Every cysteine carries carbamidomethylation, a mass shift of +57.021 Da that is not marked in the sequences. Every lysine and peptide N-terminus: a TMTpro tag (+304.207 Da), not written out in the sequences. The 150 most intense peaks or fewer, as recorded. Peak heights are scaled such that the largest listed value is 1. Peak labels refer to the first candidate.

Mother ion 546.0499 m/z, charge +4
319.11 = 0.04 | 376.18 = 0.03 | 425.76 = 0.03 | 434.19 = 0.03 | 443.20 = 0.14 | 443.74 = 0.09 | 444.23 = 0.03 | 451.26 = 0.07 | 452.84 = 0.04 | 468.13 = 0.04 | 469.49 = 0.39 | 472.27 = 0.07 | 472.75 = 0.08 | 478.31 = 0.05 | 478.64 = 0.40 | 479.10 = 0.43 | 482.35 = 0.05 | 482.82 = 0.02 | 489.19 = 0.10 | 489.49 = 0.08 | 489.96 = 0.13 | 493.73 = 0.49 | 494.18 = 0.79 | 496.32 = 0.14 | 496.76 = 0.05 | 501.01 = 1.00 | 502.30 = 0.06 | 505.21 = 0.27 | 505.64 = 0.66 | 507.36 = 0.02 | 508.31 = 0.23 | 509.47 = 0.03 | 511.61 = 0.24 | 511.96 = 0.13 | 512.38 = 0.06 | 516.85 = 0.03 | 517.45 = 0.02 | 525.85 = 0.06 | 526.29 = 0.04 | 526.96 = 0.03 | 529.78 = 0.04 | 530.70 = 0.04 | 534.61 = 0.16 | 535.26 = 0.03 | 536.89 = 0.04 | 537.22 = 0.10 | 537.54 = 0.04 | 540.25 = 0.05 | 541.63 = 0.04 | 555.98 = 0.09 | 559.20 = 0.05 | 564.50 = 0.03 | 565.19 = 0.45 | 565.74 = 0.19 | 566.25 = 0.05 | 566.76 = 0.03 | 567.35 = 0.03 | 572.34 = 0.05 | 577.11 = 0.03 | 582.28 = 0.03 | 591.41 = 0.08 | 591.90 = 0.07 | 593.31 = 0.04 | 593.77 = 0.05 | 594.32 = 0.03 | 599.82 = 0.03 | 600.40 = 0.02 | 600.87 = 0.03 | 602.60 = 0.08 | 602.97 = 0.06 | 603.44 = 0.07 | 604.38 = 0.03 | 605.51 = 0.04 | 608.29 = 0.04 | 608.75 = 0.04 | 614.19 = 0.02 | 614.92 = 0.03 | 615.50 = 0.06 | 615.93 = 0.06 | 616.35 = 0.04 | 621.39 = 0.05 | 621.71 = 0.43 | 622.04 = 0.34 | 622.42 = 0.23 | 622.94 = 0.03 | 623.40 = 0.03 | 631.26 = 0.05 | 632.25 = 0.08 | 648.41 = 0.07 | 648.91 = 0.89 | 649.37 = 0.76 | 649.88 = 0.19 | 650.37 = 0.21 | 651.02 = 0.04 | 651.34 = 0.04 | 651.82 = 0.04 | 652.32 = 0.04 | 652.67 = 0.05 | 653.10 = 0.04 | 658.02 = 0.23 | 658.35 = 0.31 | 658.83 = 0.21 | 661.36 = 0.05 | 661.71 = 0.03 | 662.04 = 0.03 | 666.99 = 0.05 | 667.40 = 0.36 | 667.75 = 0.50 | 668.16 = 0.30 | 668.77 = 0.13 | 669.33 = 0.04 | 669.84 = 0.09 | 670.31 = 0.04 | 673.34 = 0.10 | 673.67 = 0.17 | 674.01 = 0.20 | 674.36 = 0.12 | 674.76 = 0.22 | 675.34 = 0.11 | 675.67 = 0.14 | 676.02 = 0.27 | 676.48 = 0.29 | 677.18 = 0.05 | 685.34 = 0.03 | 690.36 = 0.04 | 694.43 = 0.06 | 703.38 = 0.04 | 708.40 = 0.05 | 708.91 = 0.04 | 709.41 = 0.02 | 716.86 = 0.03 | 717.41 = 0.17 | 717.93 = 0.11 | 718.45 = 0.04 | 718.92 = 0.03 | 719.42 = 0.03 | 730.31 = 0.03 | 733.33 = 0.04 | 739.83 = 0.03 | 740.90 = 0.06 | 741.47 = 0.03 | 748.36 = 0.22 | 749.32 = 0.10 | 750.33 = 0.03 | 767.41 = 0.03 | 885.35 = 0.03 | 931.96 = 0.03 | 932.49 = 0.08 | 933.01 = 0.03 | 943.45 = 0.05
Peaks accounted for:
  319.11 y2 +HY
  376.18 y3 +G
  489.19 y4 +L
  649.37 y5 +C
  748.36 y6 +V
  443.20 y7^2+ +H
  501.01 y8^2+ +D
  648.91 b6^2+
  717.41 b7^2+ +H
  478.64 b7^3+
  565.19 b9^3+ +VC
  621.71 b11^3+ +LG
  667.75 b12^3+ +H
  749.32 y6 13C
Proposed peptide: IKLSMDHVCLGHY
Certainty: 99%
PTMs: only the fixed ones
Mass error: -1.2 ppm
Intensity explained: 29%
Bond coverage: 8 of 12
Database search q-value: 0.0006
Protein: Legumain (LGMN, G7MZ11)
Residues: 421-433
Organism: Macaca mulatta
Neutral mass: 2180.170 Da
Order not fixed by the main ion series: I1-M5

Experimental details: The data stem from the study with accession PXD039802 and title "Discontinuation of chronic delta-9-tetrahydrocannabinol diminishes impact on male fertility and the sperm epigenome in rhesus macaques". Taxonomy: Macaca mulatta. Conditions of this sample: run type: fraction series; material: seminal fluid; mixed conditions: pre-THC, moderate THC, heavy THC and post-discontinuation samples plus pooled reference. Protease: trypsin. Mass spectrometer used: Orbitrap Fusion. Fragment m/z values are accurate only to about 0.5.